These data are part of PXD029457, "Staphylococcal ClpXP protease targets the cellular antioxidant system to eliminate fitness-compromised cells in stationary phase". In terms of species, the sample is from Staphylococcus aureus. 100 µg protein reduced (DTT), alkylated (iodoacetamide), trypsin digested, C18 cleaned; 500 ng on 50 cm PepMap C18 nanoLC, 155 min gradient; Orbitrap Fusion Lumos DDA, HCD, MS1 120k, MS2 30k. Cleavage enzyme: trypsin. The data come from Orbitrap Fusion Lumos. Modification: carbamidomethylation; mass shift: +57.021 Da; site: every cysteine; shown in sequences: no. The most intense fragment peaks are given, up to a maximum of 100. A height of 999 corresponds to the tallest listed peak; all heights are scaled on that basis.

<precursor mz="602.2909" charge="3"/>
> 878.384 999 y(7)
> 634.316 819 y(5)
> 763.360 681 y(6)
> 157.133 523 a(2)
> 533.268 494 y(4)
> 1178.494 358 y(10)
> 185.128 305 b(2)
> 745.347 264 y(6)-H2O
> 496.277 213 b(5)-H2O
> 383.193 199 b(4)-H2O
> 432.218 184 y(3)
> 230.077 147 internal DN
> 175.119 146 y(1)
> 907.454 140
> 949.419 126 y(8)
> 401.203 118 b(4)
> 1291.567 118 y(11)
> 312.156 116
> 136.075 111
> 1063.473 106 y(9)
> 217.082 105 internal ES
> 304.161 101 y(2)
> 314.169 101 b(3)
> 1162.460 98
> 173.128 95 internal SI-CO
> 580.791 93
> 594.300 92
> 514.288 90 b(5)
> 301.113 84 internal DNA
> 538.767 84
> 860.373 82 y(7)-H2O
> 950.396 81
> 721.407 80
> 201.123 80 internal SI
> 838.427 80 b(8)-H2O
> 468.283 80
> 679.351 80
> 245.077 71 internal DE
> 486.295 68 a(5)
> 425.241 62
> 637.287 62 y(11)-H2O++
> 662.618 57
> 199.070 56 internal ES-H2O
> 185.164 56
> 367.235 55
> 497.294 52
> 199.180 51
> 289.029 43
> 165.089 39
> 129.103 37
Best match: ALESIIDNADETTQER
Confidence: confident, 99%
PTMs: none; Formula: C73H121N21O32; Calculated mass: 1803.8487 Da; Error: +1.2 ppm; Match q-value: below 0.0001; Measured neutral mass: 1803.851 Da; Stretches of unproven order: A1-L2